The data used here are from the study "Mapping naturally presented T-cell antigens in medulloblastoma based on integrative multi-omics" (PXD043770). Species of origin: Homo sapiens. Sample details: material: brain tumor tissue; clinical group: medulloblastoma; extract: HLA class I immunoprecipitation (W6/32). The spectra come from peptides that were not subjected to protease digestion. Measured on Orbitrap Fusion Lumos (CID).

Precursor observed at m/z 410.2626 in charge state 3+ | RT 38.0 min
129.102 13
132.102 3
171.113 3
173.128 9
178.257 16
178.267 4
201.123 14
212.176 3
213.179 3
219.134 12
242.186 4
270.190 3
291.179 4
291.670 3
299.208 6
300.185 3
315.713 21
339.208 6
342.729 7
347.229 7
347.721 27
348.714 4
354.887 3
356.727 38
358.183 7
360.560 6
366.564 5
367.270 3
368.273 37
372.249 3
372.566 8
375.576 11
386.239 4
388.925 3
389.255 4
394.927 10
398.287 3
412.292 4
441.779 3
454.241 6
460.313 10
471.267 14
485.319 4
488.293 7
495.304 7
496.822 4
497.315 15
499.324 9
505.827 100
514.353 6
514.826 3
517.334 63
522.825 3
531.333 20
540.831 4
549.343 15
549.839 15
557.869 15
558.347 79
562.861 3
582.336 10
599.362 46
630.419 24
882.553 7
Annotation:
- 132.102: y1
- 171.113: internal-LG
- 201.123: y2-H2O
- 219.134: y2
- 242.186: internal-IK
- 291.179: b5-H2O²⁺
- 291.670: b5-NH3²⁺
- 299.208: internal-KLG
- 300.185: b5²⁺
- 315.713: y6²⁺
- 347.229: y3
- 347.721: b6-H2O²⁺
- 356.727: b6²⁺
- 358.183: b3
- 372.249: y10³⁺
- 386.239: internal-GLKS
- 398.287: internal-RIK
- 412.292: internal-IKLG
- 441.779: b8²⁺
- 454.241: b4-NH3
- 460.313: y4
- 471.267: b4
- 485.319: internal-SRIK
- 496.822: b9-H2O²⁺
- 497.315: b9-NH3²⁺
- 499.324: y5-H2O
- 505.827: b9²⁺
- 514.353: y9²⁺
- 517.334: y5
- 540.831: b10-NH3²⁺
- 549.343: b10²⁺
- 557.869: y10²⁺
- 582.336: b5-NH3
- 599.362: b5
- 630.419: y6
- 882.553: b8
Assignment: NSRIKLGLKSL
Probability correct: 50%
Lower-ranked matches: NSRIKLGIKSL (prob. 50%)
Neutral mass: 1227.766 Da